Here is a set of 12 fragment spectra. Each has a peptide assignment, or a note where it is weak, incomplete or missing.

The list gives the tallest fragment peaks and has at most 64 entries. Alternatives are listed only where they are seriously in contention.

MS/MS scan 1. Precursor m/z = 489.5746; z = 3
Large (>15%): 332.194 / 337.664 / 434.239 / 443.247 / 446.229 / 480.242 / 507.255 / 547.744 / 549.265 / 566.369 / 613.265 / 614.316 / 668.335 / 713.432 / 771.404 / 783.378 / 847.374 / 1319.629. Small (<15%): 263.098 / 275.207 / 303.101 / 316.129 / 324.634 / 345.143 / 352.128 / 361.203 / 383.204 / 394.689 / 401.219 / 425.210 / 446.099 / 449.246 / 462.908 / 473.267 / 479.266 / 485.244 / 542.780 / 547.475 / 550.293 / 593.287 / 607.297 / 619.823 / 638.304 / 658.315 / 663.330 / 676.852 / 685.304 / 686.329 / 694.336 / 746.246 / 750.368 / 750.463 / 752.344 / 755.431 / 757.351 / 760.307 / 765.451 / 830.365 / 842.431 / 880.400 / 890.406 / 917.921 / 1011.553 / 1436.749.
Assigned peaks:
y5: 613.27
y7: 847.37
y11: 1319.63
b4: 507.26
b8 2+: 485.24
y4-CH4SO: 434.24
y5-CH4SO: 549.27
y7-CH4SO: 783.38
a4: 479.27
Rank 1: FYT[-18.0106]LIPHDFGM[+15.9949]K
Probability: 30%

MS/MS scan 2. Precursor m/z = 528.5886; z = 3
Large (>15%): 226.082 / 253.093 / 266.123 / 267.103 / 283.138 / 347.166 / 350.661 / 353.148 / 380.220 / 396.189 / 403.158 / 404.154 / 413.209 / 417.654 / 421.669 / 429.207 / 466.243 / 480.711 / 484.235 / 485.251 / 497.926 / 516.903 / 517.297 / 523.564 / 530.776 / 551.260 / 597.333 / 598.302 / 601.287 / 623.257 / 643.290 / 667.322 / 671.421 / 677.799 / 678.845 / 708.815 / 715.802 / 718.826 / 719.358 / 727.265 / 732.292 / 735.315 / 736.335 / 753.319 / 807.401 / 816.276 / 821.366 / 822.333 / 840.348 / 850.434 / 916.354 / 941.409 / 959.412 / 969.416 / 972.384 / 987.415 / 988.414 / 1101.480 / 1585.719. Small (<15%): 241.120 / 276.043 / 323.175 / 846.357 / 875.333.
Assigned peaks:
y3: 413.21
y5: 597.33
b5: 551.26
b7: 753.32
b8: 840.35
b9: 987.42
y3-NH3: 396.19
y4-H2O: 466.24
b7-H2O: 735.32
b8-H2O: 822.33
b9-H2O: 969.42
Rank 1: LQDHGSDSFLAEHK
Probability: 45%

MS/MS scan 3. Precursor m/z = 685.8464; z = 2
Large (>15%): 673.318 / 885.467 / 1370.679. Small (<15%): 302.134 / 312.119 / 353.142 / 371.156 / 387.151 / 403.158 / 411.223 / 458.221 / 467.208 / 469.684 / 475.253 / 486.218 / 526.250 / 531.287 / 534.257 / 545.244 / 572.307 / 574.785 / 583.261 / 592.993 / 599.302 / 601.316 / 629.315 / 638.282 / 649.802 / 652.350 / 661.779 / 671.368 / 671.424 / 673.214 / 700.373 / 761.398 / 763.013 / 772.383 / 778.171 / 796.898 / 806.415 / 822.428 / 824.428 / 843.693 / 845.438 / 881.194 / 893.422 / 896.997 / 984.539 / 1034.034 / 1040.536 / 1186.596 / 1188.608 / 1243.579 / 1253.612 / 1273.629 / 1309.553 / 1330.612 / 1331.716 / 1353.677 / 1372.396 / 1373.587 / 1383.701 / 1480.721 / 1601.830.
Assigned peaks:
y3: 411.22
y4: 526.25
y5: 673.32
y6: 772.38
y7: 885.47
y8: 984.54
y10: 1186.60
y11: 1273.63
b4: 387.15
b5: 486.22
b6: 599.30
b8: 845.44
a5: 458.22
prec: 1370.68
int SDV: 302.13
int LVFD: 475.25
Rank 1: PSSDVLVFDYTK
Probability: 99%
Calculated mass: 1369.6765 Da
Mass error: +1.2 ppm

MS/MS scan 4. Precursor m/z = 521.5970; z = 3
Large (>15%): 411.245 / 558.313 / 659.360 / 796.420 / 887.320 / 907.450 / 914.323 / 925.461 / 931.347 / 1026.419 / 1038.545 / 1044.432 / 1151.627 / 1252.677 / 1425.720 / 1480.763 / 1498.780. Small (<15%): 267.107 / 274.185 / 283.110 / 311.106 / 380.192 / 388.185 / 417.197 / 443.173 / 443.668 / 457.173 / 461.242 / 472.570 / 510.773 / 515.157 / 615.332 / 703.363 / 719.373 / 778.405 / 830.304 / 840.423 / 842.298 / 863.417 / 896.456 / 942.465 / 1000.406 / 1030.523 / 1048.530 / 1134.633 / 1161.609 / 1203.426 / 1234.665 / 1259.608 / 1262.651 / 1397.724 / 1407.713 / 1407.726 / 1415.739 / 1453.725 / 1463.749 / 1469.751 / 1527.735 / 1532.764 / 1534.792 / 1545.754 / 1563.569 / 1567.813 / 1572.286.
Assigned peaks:
y2: 274.19
y3: 411.25
y4: 558.31
y5: 659.36
y6: 796.42
y7: 925.46
y8: 1038.55
y9: 1151.63
y10: 1252.68
y11: 1415.74
b2: 311.11
y6-H2O: 778.41
y7-H2O: 907.45
y8-H2O 2+: 510.77
y10-H2O: 1234.67
y11-H2O: 1397.72
b4-CH4SO: 461.24
b6-CH4SO: 703.36
b7-CH4SO: 840.42
a2: 283.11
int EH: 267.11
int LEH: 380.19
Rank 1: M[+15.9949]YTILEHTFHVR
Probability: 99%
Calculated mass: 1561.7711 Da
Mass error: -1.3 ppm
Protein's organism: Mus musculus

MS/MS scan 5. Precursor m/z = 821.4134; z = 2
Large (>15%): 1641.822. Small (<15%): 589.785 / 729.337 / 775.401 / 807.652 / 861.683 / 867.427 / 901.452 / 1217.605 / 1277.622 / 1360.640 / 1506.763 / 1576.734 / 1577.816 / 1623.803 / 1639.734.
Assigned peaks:
y8: 775.40
b7: 867.43
b11-H2O 2+: 589.79
b12-H2O: 1277.62
prec: 1641.82
Rank 1: HLM[+15.9949]EIQVNGGTVAEK
Probability: 45%

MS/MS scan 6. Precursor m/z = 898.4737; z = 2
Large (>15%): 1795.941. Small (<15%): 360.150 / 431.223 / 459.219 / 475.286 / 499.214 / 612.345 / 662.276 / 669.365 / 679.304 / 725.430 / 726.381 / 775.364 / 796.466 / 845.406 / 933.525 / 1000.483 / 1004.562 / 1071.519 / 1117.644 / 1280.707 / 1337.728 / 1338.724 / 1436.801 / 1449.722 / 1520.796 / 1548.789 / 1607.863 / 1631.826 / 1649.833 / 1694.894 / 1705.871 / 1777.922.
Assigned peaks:
y4: 475.29
y5: 612.35
y6: 725.43
y7: 796.47
y8: 933.53
y9: 1004.56
y10: 1117.64
y11: 1280.71
y12: 1337.73
y12 2+: 669.37
y13: 1436.80
y15: 1607.86
y16: 1694.89
b4: 360.15
b5: 459.22
b7: 679.30
b10: 1000.48
b11: 1071.52
b14: 1449.72
b15: 1548.79
b16: 1649.83
b6-NH3: 499.21
b7-NH3: 662.28
b8-NH3: 775.36
b9-H2O: 845.41
b16-H2O: 1631.83
a5: 431.22
a15: 1520.80
prec: 1795.94
y12 13C: 1338.72
Rank 1: TSGNVGYLAHAIHQVTK
Probability: 99%
Calculated mass: 1794.9377 Da
Mass error: -2.7 ppm
Protein's organism: Mus musculus

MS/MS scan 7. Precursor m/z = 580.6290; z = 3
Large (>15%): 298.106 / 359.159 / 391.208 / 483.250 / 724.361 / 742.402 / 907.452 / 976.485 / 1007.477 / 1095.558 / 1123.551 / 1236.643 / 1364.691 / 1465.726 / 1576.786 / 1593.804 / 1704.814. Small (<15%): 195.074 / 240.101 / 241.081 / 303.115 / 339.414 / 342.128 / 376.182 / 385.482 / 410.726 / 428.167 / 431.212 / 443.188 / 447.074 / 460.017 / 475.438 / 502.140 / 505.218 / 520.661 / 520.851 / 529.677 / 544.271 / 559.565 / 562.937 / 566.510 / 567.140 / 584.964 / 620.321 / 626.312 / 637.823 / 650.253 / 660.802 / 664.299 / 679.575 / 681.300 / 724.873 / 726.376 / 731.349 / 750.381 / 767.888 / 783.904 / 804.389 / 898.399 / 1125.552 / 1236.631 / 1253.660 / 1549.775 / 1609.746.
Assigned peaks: none made
Rank 1: no reliable match

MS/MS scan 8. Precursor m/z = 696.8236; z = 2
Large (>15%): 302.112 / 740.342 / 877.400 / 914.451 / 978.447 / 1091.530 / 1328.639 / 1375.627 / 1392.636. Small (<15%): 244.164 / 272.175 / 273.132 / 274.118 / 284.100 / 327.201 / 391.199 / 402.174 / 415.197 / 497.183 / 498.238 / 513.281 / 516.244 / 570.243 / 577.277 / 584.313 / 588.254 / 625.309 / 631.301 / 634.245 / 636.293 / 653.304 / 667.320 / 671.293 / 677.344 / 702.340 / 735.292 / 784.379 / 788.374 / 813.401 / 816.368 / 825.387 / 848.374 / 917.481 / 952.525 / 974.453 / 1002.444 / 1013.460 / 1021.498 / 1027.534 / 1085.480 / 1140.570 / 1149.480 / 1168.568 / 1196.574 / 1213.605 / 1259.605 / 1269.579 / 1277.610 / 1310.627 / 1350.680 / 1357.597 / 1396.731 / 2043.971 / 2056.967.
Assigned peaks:
y2: 244.16
y3: 391.20
y4: 577.28
y5: 740.34
y6: 877.40
y7: 978.45
y8: 1091.53
y9: 1277.61
b2: 302.11
b3: 415.20
b4: 516.24
b5: 653.30
b6: 816.37
b7: 1002.44
b8: 1149.48
y3-CH4SO: 327.20
y4-CH4SO: 513.28
y6-CH4SO: 813.40
y7-CH4SO: 914.45
y8-CH4SO: 1027.53
y9-CH4SO: 1213.61
y9-H2O: 1259.61
b2-H2O: 284.10
b4-H2O: 498.24
b8-CH4SO: 1085.48
a2: 274.12
a5: 625.31
a6: 788.37
a7: 974.45
prec: 1392.64
int THY: 402.17
int YWM[+15.9949]: 497.18
int THYW: 588.25
int HYWM[+15.9949]: 634.25
Rank 1: DWLTHYWM[+15.9949]PK
Probability: 99%
Calculated mass: 1391.6332 Da
Mass error: -0.4 ppm
Protein's organism: Mus musculus

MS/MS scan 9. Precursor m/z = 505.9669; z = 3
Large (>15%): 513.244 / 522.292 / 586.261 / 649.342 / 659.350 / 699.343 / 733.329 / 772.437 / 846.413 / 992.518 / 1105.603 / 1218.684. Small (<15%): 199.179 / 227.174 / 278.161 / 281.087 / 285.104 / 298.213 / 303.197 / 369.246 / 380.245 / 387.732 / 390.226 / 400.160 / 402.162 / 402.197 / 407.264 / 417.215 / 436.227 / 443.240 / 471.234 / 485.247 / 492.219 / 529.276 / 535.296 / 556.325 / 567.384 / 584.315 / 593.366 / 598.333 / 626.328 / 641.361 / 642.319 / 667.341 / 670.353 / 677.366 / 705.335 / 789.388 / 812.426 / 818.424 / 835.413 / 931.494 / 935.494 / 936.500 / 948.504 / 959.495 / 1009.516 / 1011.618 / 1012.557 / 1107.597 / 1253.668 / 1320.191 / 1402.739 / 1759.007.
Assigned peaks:
y3: 407.26
y4: 522.29
y5: 659.35
y6: 772.44
y7: 935.49
y8: 992.52
y9: 1105.60
y10: 1218.68
b3: 298.21
y5-NH3: 642.32
int LL-CO: 199.18
int LL: 227.17
int HDF: 400.16
int GYLH: 471.23
int LHDF: 513.24
Rank 1: LALLLGYLHDFLK
Probability: 99%
Calculated mass: 1514.8861 Da
Mass error: -4.8 ppm
Protein's organism: Mus musculus

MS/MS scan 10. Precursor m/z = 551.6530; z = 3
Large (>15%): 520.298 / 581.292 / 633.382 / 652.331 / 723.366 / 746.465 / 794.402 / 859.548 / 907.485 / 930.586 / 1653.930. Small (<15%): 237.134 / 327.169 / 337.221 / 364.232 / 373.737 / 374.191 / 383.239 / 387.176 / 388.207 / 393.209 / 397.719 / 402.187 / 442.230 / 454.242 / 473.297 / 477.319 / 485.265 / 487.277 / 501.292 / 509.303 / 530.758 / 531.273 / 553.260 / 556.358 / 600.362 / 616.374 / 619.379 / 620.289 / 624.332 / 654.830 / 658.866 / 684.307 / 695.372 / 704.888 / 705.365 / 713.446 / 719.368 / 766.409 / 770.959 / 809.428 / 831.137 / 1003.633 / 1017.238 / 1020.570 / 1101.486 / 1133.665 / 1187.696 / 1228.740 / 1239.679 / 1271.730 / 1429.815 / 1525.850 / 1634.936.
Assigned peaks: none made
Rank 1: unidentified

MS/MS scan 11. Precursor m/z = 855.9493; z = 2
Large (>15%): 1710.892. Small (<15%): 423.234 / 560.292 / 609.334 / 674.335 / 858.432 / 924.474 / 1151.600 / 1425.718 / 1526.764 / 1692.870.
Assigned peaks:
y5: 609.33
y8: 924.47
y10: 1151.60
y12: 1425.72
y13: 1526.76
b4: 423.23
b5: 560.29
b6: 674.34
prec: 1710.89
Rank 1: LATHHNLSLDIFSSR
Probability: 90%
Calculated mass: 1709.8849 Da
Mass error: -0.5 ppm

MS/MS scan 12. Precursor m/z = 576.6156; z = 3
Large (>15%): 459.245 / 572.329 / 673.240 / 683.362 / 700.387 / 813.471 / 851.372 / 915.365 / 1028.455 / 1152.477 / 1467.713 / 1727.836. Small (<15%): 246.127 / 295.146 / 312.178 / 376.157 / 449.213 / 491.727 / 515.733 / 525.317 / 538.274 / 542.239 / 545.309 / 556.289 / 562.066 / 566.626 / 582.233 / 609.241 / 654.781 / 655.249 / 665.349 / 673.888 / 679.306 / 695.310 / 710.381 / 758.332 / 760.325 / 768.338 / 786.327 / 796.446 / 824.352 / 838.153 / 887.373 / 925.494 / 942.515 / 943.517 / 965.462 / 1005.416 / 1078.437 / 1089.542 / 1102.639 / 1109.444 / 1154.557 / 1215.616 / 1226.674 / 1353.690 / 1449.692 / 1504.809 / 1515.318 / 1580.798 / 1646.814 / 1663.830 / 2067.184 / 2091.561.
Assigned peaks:
y2: 312.18
y3: 459.25
y4: 572.33
y5: 700.39
y6: 813.47
y7: 942.52
y9: 1215.62
y11: 1467.71
y12: 1580.80
b3: 376.16
b5: 673.24
b6: 786.33
b7: 915.37
b8: 1028.46
y5-NH3: 683.36
y6-NH3: 796.45
y7-NH3: 925.49
y11-H2O: 1449.69
b4-CH4SO: 449.21
b5-CH4SO: 609.24
b7-CH4SO: 851.37
a6: 758.33
a7: 887.37
prec: 1727.84
y7 13C: 943.52
Rank 1: M[+15.9949]LDHC[+57.0215]LELQLFHR
Probability: 99%
Calculated mass: 1726.8283 Da
Mass error: -1.9 ppm
Protein's organism: Mus musculus

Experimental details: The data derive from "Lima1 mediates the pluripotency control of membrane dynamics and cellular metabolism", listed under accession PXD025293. Origin (species): Mus musculus. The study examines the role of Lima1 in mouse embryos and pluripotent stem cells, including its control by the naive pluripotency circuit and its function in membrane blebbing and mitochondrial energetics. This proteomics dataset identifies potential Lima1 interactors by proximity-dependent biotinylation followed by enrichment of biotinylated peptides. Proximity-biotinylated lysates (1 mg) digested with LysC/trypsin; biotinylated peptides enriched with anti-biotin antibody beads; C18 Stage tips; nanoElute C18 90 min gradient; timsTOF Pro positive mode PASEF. Proteolysis was carried out with trypsin. These spectra were measured on timsTOF Pro. Processing: isotope clusters collapsed and converted to charge 1; other peaks left as measured.